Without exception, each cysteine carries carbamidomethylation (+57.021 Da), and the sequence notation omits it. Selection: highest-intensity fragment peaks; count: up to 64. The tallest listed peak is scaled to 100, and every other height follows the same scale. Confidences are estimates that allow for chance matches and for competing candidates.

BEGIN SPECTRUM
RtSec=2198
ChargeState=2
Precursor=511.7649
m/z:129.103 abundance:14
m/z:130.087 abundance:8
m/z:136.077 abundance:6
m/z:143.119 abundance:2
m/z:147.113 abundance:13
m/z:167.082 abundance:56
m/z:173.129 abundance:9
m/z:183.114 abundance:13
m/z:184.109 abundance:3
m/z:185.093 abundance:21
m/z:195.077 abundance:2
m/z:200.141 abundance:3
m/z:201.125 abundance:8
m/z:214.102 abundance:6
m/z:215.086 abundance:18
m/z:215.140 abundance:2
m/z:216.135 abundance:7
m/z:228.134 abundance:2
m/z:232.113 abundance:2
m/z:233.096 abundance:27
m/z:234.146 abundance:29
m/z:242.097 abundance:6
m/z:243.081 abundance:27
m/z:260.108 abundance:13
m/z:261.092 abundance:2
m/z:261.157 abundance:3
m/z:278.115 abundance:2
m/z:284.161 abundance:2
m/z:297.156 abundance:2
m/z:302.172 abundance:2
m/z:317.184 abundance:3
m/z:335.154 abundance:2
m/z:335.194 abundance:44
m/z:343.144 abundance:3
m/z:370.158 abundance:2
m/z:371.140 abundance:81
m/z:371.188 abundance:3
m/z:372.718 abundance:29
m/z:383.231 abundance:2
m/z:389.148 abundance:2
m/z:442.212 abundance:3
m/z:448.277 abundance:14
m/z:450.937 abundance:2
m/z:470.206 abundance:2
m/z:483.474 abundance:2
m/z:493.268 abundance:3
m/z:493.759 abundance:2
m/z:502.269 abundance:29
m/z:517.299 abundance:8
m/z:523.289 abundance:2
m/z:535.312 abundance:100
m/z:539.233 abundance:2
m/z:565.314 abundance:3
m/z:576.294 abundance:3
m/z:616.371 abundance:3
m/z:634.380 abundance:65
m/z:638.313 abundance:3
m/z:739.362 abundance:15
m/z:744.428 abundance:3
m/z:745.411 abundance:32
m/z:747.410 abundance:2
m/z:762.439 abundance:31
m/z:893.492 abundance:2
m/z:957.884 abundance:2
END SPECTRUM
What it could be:
1. Q[Deamidated]MQVSLTSK (prob. 0.98)
Modifications: deamidation on Q1 | Precursor mass error: +3.8 ppm | Species: Homo sapiens | Order not shown by the fragments: Q1-M2
Labelled peaks:
- y5, 535.312
- b3-H2O, 371.140
- y6, 634.380
- y3, 335.194
- y7-NH3, 745.411
- y7, 762.439
- y2, 234.146
- y7-H2O²⁺, 372.718
- a2, 233.096
- b2-H2O, 243.081
- y1-H2O, 129.103
- y4, 448.277
- y1, 147.113
- int. SL-H2O, 183.114
- int. MQ, 260.108
- int. SL-CO, 173.129
- y5-H2O, 517.299
- int. SL, 201.125
- y1-NH3, 130.087
- y2-H2O, 216.135
- int. QV-CO, 200.141
- y7-H2O, 744.428
- y6-H2O, 616.371
- y3-H2O, 317.184
- b4-H2O, 470.206
- int. MQ-CO, 232.113
- int. SLT, 302.172
- b2, 261.092
- int. QV, 228.134
- int. SLT-H2O, 284.161
- int. LT, 215.140
- b3, 389.148

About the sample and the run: The material is from Homo sapiens. Digested with trypsin. Fragmentation: HCD.